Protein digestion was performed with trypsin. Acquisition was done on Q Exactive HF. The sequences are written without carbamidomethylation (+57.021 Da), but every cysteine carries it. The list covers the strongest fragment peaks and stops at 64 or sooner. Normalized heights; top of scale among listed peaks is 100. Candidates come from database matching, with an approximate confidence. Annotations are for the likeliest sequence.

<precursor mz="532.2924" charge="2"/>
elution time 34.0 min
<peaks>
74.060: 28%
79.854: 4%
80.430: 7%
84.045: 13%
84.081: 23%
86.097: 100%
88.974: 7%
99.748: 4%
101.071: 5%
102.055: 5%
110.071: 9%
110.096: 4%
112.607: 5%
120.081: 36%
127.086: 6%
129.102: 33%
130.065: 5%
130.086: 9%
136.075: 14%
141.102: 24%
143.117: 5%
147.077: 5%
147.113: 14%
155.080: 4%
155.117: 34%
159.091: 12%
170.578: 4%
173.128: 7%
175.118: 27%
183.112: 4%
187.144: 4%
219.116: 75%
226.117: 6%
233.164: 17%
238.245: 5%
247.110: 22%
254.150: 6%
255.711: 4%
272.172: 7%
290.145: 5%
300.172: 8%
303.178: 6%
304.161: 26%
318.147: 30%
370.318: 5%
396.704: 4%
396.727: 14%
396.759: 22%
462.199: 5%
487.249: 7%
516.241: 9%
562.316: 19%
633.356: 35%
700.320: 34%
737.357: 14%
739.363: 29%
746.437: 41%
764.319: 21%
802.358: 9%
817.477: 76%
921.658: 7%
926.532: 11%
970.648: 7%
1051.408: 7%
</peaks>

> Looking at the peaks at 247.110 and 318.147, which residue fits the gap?
The gap equals 71.037 and corresponds to alanine (A), which has a residue mass of 71.037.

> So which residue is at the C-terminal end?
It is lysine (K).

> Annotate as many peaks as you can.
147.11 is y1, 562.32 is y5, 633.36 is y6, 746.44 is y7, 817.48 is y8, 247.11 is b2, 318.15 is b3, 129.10 is y1-H2O, 130.09 is y1-NH3, 183.11 is b2-CH4SO, 254.15 is b3-CH4SO, 219.12 is a2, 74.06 is imm. T, 84.08 is imm. K-NH3, 86.10 is imm. L/I

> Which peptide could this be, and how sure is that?
1. M[Oxidation]VALATSNLK	secure, 99%

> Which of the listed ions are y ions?
y1, y5, y6, y7 and y8.

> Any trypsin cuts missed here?
There are none.

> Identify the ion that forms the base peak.
At m/z 86.097 the ion is imm. L/I, which denotes the immonium ion of leucine or isoleucine.